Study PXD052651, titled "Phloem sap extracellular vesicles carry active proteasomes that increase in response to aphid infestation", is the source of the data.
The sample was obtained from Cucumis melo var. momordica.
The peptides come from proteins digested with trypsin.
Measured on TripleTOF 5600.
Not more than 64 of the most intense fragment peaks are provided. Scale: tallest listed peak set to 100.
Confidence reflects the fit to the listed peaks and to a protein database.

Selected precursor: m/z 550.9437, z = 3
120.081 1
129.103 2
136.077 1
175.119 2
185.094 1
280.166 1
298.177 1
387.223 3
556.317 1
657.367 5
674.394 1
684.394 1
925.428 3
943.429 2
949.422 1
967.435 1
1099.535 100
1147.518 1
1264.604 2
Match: AKFSNGC(cam)TTPTVPSLA
Posterior probability: 60%
Precursor neutral mass: 1649.809 Da
Annotation: 120.08 -> imm F, 387.22 -> y_4, 684.39 -> y_7, 949.42 -> b_9-H2O, 967.44 -> b_9, 1147.52 -> b_11-H2O, 1264.60 -> b_12